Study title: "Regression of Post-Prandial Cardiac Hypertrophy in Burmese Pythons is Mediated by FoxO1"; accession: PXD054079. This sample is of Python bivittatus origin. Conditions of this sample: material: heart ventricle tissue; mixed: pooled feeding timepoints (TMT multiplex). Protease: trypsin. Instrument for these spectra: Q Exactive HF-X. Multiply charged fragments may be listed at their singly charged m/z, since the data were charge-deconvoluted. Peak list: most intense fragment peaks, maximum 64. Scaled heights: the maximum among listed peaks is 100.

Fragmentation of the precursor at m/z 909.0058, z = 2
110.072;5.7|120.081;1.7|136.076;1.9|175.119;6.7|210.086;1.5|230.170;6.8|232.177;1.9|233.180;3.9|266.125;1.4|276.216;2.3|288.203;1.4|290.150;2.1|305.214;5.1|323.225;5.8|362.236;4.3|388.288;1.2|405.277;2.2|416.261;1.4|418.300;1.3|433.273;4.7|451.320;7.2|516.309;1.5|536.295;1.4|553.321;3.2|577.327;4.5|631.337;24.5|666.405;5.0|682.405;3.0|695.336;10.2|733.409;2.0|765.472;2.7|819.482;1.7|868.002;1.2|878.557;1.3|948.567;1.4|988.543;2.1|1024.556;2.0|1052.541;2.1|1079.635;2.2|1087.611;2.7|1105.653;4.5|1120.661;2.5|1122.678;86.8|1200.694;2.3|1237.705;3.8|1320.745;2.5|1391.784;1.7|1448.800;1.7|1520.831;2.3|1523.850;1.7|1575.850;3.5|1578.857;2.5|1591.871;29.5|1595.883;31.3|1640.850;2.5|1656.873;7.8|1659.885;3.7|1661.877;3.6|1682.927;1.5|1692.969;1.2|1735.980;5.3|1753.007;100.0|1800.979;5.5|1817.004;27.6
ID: (+304.21)-GAM(+15.99)DPFLVLHQLR
Conf.: confident
Modifications: a TMTpro tag on the N-terminus and oxidation on M3 | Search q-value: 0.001 | Order not shown by the fragments: P5-F6
Annotation:
110.072;5.7 <immonium H>|120.081;1.7 <immonium F>|136.076;1.9 <?>|175.119;6.7 <y1>|210.086;1.5 <?>|230.170;6.8 <?>|232.177;1.9 <?>|233.180;3.9 <?>|266.125;1.4 <?>|276.216;2.3 <?>|288.203;1.4 <y2>|290.150;2.1 <?>|305.214;5.1 <intact tag>|323.225;5.8 <?>|362.236;4.3 <b1>|388.288;1.2 <?>|405.277;2.2 <a2>|416.261;1.4 <y3>|418.300;1.3 <?>|433.273;4.7 <b2>|451.320;7.2 <?>|516.309;1.5 <b3-CH4SO>|536.295;1.4 <y4-NH3>|553.321;3.2 <y4>|577.327;4.5 <?>|631.337;24.5 <b4-CH4SO>|666.405;5.0 <y5>|682.405;3.0 <?>|695.336;10.2 <b4>|733.409;2.0 <?>|765.472;2.7 <y6>|819.482;1.7 <?>|868.002;1.2 <?>|878.557;1.3 <y7>|948.567;1.4 <?>|988.543;2.1 <b7-CH4SO>|1024.556;2.0 <?>|1052.541;2.1 <b7>|1079.635;2.2 <?>|1087.611;2.7 <b8-CH4SO>|1105.653;4.5 <y9-NH3>|1120.661;2.5 <?>|1122.678;86.8 <y9>|1200.694;2.3 <b9-CH4SO>|1237.705;3.8 <y10>|1320.745;2.5 <y11-CH4SO>|1391.784;1.7 <y12-CH4SO>|1448.800;1.7 <?>|1520.831;2.3 <?>|1523.850;1.7 <?>|1575.850;3.5 <?>|1578.857;2.5 <?>|1591.871;29.5 <?>|1595.883;31.3 <?>|1640.850;2.5 <?>|1656.873;7.8 <?>|1659.885;3.7 <?>|1661.877;3.6 <?>|1682.927;1.5 <?>|1692.969;1.2 <?>|1735.980;5.3 <?>|1753.007;100.0 <?>|1800.979;5.5 <?>|1817.004;27.6 <p>